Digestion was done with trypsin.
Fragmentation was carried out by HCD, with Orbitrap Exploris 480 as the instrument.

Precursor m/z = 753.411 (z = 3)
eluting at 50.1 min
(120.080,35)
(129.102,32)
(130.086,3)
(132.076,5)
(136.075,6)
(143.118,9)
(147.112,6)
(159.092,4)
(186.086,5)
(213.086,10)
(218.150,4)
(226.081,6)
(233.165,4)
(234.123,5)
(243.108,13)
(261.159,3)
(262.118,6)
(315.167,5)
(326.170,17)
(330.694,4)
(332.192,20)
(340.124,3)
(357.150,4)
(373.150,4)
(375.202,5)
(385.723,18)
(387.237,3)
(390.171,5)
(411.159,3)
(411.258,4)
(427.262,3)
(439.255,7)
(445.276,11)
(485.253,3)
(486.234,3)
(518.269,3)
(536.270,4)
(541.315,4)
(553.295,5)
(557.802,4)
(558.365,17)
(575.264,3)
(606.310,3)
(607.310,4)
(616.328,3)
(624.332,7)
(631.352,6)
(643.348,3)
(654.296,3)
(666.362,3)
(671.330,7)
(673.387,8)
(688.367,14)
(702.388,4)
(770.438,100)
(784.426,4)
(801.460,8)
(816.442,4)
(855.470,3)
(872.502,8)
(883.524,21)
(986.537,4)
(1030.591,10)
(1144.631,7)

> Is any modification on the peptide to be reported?
Yep: deamidation on N15.

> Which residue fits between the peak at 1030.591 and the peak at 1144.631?
Taking the difference yields 114.040, in agreement with asparagine (N), residue mass 114.043.

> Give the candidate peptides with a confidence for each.
GLKQNFLANQNFLPN(+0.98)LLNAK (99%)

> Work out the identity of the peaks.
{"y1": 147.112, "y2": 218.150, "y3": 332.192, "y4": 445.276, "y5": 558.365, "y6": 673.387, "y7": 770.438, "y7²⁺": 385.723, "y8": 883.524, "y9": 1030.591, "y10": 1144.631, "b4": 427.262, "b7": 801.460, "b8": 872.502, "b9": 986.537, "b10²⁺": 557.802, "y1-H2O": 129.102, "y1-NH3": 130.086, "y3-NH3": 315.167, "b7-NH3": 784.426, "b8-NH3": 855.470, "b11-NH3²⁺": 606.310, "a2": 143.118, "internal AN": 186.086, "internal PN(+0.98)": 213.086, "internal FL-CO": 233.165, "internal NF-CO": 234.123, "internal QN": 243.108, "internal FL": 261.159, "internal NF": 262.118, "internal LPN(+0.98)": 326.170, "internal NQN": 357.150, "internal NFL": 375.202, "internal LPN(+0.98)L": 439.255, "internal KQNF": 518.269, "internal PN(+0.98)LLN": 553.295, "internal PN(+0.98)LLNA": 624.332, "imm(F)": 120.080}

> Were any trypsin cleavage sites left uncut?
1 missed: after K3.